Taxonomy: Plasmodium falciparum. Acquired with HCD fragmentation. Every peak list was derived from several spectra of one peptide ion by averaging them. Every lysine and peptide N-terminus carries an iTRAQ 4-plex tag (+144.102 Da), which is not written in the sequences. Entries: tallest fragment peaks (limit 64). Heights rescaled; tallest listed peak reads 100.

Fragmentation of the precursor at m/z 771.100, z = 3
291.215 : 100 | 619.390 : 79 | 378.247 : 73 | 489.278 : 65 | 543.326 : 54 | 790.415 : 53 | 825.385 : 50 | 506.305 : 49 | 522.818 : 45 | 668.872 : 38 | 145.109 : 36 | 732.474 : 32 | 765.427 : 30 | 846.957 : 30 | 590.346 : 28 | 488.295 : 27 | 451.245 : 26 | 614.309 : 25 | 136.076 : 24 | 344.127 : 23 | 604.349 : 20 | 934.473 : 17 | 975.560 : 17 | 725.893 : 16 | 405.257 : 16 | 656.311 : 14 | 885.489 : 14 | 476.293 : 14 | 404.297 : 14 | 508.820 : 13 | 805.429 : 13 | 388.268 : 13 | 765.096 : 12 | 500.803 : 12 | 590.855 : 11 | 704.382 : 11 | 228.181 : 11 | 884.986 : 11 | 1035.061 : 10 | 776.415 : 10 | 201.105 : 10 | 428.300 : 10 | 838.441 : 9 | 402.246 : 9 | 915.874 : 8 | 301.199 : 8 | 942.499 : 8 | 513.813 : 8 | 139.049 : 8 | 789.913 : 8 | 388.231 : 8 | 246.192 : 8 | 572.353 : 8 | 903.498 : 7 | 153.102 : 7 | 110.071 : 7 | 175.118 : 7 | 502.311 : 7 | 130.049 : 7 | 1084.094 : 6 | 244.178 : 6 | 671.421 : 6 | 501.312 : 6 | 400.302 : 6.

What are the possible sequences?
* VAIDKTQYENELIQSK | high

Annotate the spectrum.
291.215 -> y1+, 378.247 -> y2+, 506.305 -> y3+, 619.390 -> y4+, 732.474 -> y5+, 975.560 -> y7+, 884.986 -> y12++, 942.499 -> y13++, 244.178 -> b1+, 428.300 -> b3+, 543.326 -> b4+, 522.818 -> b7++, 604.349 -> b8++, 668.872 -> b9++, 725.893 -> b10++, 790.415 -> b11++, 846.957 -> b12++, 903.498 -> b13++, 488.295 -> y3-H2O+, 489.278 -> y3-NH3+, 513.813 -> b7-H2O++, 838.441 -> b12-NH3++, 400.302 -> a3+, 765.096 -> precursor-H2O+++, 765.427 -> precursor-NH3+++, 388.231 -> int(DK), 501.312 -> int(IDK), 502.311 -> int(KTQ), 572.353 -> int(AIDK), 136.076 -> immonium Y, 145.109 -> cleaved tag, 885.489 -> y12++ M+1

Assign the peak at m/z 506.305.
Ion: y3+. m/z: 506.305. Corresponds to the last 3 residues (QSK), charge 1+.

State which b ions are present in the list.
b1, b3, b4, b7, b8, b9, b10, b11, b12 and b13.

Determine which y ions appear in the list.
y1, y2, y3, y4, y5, y7, y12 and y13.